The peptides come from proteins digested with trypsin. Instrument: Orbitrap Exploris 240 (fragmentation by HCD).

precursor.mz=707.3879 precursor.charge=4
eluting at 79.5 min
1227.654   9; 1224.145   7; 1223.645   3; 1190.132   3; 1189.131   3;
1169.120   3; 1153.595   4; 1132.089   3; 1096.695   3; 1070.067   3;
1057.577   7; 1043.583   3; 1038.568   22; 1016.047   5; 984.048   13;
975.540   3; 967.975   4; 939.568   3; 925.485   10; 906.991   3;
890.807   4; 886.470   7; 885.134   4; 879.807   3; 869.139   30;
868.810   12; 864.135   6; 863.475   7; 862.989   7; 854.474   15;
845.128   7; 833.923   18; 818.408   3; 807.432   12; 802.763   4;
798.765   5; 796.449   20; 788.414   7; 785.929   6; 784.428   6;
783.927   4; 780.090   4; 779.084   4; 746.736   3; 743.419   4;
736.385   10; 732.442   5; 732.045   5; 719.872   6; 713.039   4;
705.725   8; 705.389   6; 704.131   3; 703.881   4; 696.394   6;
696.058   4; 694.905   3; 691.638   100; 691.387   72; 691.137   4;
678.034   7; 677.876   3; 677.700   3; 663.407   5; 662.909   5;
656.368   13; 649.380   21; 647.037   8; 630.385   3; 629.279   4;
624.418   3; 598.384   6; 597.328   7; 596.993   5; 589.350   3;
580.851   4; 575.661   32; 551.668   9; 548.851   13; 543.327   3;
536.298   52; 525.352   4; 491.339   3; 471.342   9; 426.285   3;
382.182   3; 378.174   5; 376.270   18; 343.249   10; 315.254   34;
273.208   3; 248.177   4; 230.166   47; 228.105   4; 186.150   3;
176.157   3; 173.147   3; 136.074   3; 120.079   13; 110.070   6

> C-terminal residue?
K = lysine.

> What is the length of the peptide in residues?
The peptide has 17 residues.

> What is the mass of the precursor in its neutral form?
2825.522 Da, found by subtracting 1.00728 from the m/z and multiplying the difference by 4.

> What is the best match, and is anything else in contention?
1. [+229.1629]-IM[+15.9949]VVK[+229.1629]DVEREDIEFIC[+57.0215]K[+229.1629] [99%]

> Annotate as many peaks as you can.
- 376.270: y1
- 536.298: y2
- 649.380: y3
- 796.449: y4
- 925.485: y5
- 1038.568: y6
- 1153.595: y7
- 719.872: y9²⁺
- 833.923: y11²⁺
- 1070.067: y13²⁺
- 746.736: y14³⁺
- 1169.120: y15²⁺
- 343.249: b1
- 589.350: b3
- 580.851: b6²⁺
- 630.385: b7²⁺
- 694.905: b8²⁺
- 596.993: b11³⁺
- 1016.047: b13²⁺
- 677.700: b13³⁺
- 426.285: b2-CH4SO
- 525.352: b3-CH4SO
- 624.418: b4-CH4SO
- 1096.695: b6-CH4SO
- 886.470: b11-NH3²⁺
- 315.254: a1
- 691.387: parent-CH4SO⁴⁺
- 120.079: Imm-F
- 230.166: whole tag
- 597.328: b11³⁺ M+1
- 678.034: b13³⁺ M+1
- 691.638: parent-CH4SO⁴⁺ M+1

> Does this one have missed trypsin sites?
Missed cleavages: 2; C-terminal to K5 and R9.

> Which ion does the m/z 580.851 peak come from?
m/z 580.851 is assigned as b6²⁺, that is, the first 6 residues (IMVVKD), charge 2+.